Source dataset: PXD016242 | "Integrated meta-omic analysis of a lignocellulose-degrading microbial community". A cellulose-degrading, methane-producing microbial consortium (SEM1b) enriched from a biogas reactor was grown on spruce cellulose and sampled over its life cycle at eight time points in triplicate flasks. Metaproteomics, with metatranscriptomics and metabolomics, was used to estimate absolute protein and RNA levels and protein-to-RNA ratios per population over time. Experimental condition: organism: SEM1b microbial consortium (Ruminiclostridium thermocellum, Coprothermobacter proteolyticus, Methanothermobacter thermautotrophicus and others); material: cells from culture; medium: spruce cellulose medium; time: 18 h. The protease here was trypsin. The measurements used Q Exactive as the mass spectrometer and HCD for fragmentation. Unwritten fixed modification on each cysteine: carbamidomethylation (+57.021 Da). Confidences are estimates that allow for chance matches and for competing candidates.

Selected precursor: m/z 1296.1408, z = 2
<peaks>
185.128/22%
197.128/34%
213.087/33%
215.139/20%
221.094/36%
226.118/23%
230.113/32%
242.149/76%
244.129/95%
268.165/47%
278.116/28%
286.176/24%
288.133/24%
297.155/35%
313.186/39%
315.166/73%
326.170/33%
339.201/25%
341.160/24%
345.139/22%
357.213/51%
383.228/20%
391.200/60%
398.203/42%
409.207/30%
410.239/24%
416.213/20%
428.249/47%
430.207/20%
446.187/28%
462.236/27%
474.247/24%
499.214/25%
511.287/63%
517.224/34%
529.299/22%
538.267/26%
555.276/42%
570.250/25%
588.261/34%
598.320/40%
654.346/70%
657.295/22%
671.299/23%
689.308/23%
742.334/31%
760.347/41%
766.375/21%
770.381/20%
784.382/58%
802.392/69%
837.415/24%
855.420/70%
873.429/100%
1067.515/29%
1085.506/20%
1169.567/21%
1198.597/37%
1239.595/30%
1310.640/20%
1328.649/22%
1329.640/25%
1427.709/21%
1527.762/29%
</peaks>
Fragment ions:
  185.13 int. AI
  197.13 b2-18
  213.09 int. PD
  215.14 b2
  221.09 y2
  226.12 int. TAA-18
  230.11 int. TQ
  242.15 int. AIG
  244.13 int. TAA
  268.17 b3-18
  278.12 y3
  286.18 b3
  288.13 int. TW
  313.19 int. AAIG
  315.17 int. TAAA
  326.17 int. PDI
  339.20 b4-18
  345.14 int. SGEA
  357.21 b4
  391.20 y4
  410.24 b5-18
  428.25 b5
  430.21 int. WTAA
  462.24 y5
  511.29 b6-18
  529.30 b6
  555.28 int. PDITQ
  598.32 b7-18
  654.35 int. PDITQV
  784.38 b9-18
  802.39 b9
  855.42 b10-18
  873.43 b10
  1085.51 b12
  1198.60 b13
  1427.71 b15
Suggested sequence: ITAAATSGEAPDITQVGSTWTAAIGAM - 0.99
Mods: none
Formula: C111H179N29O40S
Error: +3.3 ppm
Cleavages seen: 14 of 26
Specificity: one end was not made by the enzyme